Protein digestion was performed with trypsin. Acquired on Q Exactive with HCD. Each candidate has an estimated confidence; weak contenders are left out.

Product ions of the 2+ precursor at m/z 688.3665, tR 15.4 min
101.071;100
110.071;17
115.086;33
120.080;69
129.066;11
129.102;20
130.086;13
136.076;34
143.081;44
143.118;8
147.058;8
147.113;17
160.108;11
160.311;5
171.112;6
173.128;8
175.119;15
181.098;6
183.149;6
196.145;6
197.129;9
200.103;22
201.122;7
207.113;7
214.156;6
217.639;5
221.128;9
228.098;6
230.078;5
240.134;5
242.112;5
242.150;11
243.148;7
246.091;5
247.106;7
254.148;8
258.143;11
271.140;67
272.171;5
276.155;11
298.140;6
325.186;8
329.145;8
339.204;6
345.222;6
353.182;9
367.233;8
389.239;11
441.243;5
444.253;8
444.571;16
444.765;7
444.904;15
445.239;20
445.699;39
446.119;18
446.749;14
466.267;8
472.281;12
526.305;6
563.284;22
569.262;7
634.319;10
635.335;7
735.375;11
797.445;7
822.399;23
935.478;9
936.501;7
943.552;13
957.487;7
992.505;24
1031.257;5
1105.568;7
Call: AAQLGLSTAC[Propionamide]IEK
Reliability: very likely, 90%
Mods: propionamide on C10
Monoisotopic mass: 1374.7177 Da
Explained intensity: 42%
Fragment matches:
- immonium Q, 101.071
- b3+, 271.140
- b2+, 143.081
- a2+, 115.086
- y9+, 992.505
- y7+, 822.399
- y4+, 563.284
- y1-H2O+, 129.102
- y1+, 147.113
- y1-NH3+, 130.086
- y2-H2O+, 258.143
- y6+, 735.375
- y3+, 389.239
- y2+, 276.155
- y5+, 634.319
- y8+, 935.478
- a3+, 243.148
- b5+, 441.243